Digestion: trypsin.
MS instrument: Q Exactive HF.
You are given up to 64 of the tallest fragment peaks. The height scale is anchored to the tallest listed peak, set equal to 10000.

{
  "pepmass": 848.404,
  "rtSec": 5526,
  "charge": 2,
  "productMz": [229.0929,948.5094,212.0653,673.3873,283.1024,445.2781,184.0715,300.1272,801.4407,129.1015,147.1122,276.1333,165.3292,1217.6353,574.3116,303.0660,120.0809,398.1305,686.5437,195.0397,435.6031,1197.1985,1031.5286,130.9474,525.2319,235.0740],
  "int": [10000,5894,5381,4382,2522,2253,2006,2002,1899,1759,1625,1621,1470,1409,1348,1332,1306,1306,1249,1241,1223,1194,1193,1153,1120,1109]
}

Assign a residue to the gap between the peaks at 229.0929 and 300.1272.
That is a gap of 71.0343, so it matches alanine (A) (residue mass 71.0371).

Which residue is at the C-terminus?
Lysine (K)

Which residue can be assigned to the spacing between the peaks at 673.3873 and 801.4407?
Observed difference: 128.0534. Matching residue: glutamine (Q). Residue mass: 128.0586.

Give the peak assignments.
120.0809 immonium F, 129.1015 y1-H2O, 147.1122 y1, 212.0653 b2-NH3, 229.0929 b2, 235.0740 int SM(+15.99), 276.1333 int FQ, 283.1024 b3-NH3, 300.1272 b3, 398.1305 b4-NH3, 445.2781 y4, 574.3116 y5, 673.3873 y6, 801.4407 y7, 948.5094 y8

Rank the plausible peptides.
  NNADSM(+15.99)VFQVENALK - high

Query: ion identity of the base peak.
Assignment for m/z 229.0929: b2, i.e. the first 2 residues (NN), charge 1+.

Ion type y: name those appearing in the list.
y1, y4, y5, y6, y7 and y8.